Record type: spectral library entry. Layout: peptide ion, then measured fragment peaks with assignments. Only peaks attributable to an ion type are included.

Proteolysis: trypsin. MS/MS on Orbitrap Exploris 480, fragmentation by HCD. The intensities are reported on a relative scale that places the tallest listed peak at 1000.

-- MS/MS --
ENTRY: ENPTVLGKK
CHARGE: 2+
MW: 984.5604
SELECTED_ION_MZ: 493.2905
peak,m/e,INTENSITY,annotation
1,102.056,145,a1
2,129.103,331,y1-H2O
3,130.087,67,y1-NH3
4,147.114,188,y1
5,186.124,66,internal GK
6,199.109,73,internal PT
7,216.099,109,a2
8,226.083,340,b2-H2O
9,244.095,232,b2
10,332.234,130,y3
11,371.746,644,y7++
12,445.318,218,y4
13,484.283,226,precursor-H2O++
14,544.383,154,y5
15,645.433,200,y6
16,742.486,1000,y7
P(correct): 99%